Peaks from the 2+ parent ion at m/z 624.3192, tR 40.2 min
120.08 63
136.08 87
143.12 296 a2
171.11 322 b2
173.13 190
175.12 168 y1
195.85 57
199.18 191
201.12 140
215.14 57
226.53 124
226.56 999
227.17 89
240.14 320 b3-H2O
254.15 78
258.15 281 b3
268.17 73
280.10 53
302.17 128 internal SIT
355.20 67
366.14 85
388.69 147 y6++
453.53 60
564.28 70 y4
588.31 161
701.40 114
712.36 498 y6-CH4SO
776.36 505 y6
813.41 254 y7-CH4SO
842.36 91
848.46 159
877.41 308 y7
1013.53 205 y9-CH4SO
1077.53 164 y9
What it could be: {"VASITPDM(ox)LER": "99%"}
Mods: oxidation on M8
Elemental formula: C52H90N14O19S
Mass error: +0.9 ppm
Share of listed intensity explained: 56%
Measured neutral mass: 1246.624 Da
Order taken from the database: V1-A2, P6-D7, M8-E10

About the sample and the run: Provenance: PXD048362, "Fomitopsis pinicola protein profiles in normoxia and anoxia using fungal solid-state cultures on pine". The sample was sourced from Fomitopsis pinicola. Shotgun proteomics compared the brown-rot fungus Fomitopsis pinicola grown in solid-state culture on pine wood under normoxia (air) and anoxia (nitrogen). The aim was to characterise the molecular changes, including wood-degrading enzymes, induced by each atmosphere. Digested with trypsin. Spectrometer: Orbitrap Exploris 480.